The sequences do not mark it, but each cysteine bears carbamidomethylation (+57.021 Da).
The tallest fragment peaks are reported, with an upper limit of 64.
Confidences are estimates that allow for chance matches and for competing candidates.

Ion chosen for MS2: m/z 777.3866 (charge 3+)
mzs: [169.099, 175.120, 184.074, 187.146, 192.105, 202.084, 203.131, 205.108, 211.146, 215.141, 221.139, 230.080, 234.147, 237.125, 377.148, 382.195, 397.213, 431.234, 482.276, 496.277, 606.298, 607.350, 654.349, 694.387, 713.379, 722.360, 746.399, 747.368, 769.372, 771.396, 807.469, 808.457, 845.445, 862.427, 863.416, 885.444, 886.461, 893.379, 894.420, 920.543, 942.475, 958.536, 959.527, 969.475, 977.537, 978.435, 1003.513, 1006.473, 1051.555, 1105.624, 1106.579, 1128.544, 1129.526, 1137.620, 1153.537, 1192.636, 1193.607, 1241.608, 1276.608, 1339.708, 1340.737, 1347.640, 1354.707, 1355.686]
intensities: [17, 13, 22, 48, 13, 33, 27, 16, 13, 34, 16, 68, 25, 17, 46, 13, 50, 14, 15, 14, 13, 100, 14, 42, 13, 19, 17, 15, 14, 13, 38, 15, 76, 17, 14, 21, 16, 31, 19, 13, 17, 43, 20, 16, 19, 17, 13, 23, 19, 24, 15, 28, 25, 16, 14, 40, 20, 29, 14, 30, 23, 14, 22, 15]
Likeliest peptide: NDFAFMLHLIDQYDPLYSK, very high
Molecular formula: C109H156N24O31S
Mass error: +12.5 ppm
Matched intensity: 28%
Backbone bonds with an ion: 9 of 18
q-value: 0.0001
Source protein: Volume-regulated anion channel subunit LRRC8A (LRRC8A, Q8IWT6)
Position in protein: 370-388
Taxon: Homo sapiens
Residues the ladder does not order: N1-D2, A4-H8, D11-Q12, Y13-D14, P15-L16, S18-K19
Peak labels:
  202.084 a(2)
  230.080 b(2)
  234.147 y(2)
  377.148 b(3)
  382.195 int(MLH)
  397.213 y(3)
  607.350 y(5)
  885.444 y(7)
  1128.544 y(9)
  1241.608 y(10)
  1354.707 y(11)

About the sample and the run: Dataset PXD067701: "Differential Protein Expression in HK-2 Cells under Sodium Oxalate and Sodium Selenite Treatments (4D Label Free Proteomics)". Taxon: Homo sapiens. Recorded for this sample: strain: HK-2; material: cells. Digest: trypsin. Acquisition: HCD on Q Exactive.